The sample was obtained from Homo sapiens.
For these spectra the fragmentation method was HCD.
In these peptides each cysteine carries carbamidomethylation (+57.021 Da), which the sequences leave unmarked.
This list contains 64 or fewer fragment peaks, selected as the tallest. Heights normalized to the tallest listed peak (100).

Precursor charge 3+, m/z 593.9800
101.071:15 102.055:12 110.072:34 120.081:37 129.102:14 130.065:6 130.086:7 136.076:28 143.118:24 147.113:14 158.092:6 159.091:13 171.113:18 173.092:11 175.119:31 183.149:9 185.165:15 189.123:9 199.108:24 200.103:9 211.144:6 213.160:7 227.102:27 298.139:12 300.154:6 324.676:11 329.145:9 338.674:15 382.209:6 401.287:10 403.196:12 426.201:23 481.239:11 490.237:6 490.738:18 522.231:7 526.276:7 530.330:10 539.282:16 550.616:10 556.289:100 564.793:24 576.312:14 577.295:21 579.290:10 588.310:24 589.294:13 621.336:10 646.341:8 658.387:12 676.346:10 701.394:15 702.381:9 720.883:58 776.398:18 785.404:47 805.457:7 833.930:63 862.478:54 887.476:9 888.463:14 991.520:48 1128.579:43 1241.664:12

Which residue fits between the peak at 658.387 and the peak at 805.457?
The difference is 147.070, which corresponds to phenylalanine (F), residue mass 147.068.

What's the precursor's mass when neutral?
Neutral mass: 1778.918 Da; formula: (m/z − 1.00728) × 3.

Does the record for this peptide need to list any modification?
No modifications to list.

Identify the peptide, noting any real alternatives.
IPEAQIHEGFQELLR (highly likely, 90%)

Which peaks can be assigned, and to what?
* 175.119 = y1
* 401.287 = y3
* 530.330 = y4
* 658.387 = y5
* 805.457 = y6
* 862.478 = y7
* 991.520 = y8
* 1128.579 = y9
* 564.793 = y9^2
* 1241.664 = y10
* 621.336 = y10^2
* 720.883 = y12^2
* 785.404 = y13^2
* 833.930 = y14^2
* 556.289 = y14^3
* 211.144 = b2
* 539.282 = b5
* 158.092 = y1-NH3
* 776.398 = y13-H2O^2
* 183.149 = a2
* 588.310 = precursor-NH3^3
* 199.108 = int PE-CO
* 200.103 = int AQ
* 227.102 = int PE
* 298.139 = int PEA
* 329.145 = int EAQ
* 426.201 = int PEAQ
* 676.346 = int PEAQIH
* 101.071 = Imm-Q
* 102.055 = Imm-E
* 110.072 = Imm-H
* 120.081 = Imm-F